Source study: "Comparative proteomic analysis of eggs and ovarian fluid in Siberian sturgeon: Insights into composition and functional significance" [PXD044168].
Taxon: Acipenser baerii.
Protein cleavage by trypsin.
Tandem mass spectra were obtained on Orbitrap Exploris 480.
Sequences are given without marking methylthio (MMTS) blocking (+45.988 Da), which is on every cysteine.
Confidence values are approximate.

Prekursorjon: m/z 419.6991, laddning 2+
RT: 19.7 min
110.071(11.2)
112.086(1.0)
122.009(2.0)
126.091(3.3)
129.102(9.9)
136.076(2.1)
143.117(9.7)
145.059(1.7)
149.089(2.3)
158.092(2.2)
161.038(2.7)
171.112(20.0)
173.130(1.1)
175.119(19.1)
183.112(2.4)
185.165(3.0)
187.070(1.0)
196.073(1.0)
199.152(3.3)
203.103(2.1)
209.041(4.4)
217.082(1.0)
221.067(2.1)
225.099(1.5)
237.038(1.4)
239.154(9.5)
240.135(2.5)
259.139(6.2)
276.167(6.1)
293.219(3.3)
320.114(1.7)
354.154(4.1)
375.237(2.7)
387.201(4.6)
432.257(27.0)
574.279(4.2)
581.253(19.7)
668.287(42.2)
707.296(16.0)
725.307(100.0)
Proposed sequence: LGSCGVTR (high)
Modifications: only the fixed ones
Formula: C32H59N11O11S2
Share of listed intensity explained: 79%
Precursor neutral mass: 837.384 Da
Annotation:
y1	175.119
y2	276.167
y3	375.237
y4	432.257
y5	581.253
y6	668.287
y7	725.307
b2	171.112
y1-17	158.092
y2-17	259.139
y7-18	707.296
y7-18^2	354.154
b3-18	240.135
a2	143.117
int. GS	145.059
int. SC-28	209.041
int. SC	237.038
R-17 immonium	112.086